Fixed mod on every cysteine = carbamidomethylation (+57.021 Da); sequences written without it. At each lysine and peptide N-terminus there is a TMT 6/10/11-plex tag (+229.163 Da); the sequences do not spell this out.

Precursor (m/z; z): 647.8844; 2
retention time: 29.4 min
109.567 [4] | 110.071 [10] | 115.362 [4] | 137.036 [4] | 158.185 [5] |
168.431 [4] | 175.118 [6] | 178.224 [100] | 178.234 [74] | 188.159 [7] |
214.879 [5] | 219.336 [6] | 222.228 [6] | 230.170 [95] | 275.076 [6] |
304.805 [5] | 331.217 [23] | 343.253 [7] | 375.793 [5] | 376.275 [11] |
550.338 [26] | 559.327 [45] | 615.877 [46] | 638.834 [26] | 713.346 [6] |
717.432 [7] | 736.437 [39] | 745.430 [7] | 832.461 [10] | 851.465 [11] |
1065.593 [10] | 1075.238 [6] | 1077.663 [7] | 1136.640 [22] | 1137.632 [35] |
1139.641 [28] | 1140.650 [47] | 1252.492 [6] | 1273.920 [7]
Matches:
#1 TLDSVSSK (confidence 0.99)
Molecular formula: C50[13C]8H101N11[15N]2O19
Monoisotopic mass: 1293.7546 Da
Precursor mass error: -0.3 ppm
Share of listed intensity explained: 35%
Cleavages seen: 6 of 7
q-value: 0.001
Stretches of unproven order: S4-V5
Ions assigned: 230.170 = whole tag; 331.217 = b1; 376.275 = y1; 550.338 = y3; 559.327 = b3; 717.432 = a5; 736.437 = y5; 745.430 = b5; 832.461 = b6; 851.465 = y6

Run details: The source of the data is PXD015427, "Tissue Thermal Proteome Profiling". Organism: Rattus norvegicus. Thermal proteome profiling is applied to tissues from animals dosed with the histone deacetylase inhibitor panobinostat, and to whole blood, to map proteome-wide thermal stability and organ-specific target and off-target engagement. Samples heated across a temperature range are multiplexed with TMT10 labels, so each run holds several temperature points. The digest was prepared with trypsin. Recorded with HCD fragmentation (instrument: Q Exactive).